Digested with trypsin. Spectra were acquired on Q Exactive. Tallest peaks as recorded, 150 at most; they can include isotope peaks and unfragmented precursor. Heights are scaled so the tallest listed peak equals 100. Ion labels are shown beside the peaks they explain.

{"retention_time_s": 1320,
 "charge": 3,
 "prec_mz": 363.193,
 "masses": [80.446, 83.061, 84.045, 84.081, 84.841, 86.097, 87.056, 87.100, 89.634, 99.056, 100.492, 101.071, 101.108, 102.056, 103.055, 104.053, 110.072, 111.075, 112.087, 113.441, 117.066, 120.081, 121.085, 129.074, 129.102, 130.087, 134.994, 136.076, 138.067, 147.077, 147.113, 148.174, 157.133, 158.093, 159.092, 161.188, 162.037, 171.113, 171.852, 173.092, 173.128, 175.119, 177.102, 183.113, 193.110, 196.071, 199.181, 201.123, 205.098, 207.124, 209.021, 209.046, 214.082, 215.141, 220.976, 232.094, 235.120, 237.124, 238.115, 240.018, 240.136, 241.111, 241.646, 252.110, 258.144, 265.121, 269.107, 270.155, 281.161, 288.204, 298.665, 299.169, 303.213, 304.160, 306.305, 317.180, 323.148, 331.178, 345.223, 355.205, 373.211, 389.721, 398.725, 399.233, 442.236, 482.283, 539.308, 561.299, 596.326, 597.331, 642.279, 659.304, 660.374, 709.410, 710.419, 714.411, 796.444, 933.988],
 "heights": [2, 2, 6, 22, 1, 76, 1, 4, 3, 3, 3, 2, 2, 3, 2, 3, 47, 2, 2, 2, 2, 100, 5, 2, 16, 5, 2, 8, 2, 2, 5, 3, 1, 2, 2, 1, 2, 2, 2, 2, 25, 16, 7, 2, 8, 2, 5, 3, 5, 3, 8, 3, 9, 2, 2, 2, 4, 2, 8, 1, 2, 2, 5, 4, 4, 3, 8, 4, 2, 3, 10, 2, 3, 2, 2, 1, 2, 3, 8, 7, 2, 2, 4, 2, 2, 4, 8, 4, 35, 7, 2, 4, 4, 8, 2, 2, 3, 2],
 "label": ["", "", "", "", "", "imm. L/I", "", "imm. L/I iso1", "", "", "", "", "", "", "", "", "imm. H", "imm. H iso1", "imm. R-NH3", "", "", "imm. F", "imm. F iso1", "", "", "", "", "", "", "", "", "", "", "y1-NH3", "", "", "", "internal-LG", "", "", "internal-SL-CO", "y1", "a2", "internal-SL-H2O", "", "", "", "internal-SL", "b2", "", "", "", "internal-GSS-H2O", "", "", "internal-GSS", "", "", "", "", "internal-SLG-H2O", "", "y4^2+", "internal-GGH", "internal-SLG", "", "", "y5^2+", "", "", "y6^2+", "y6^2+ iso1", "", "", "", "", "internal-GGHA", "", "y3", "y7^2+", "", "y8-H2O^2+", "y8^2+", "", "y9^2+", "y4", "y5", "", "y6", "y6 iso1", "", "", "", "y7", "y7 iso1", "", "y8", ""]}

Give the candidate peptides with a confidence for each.
1. FGSSLGGHAVR 0.99

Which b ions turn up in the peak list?
b2.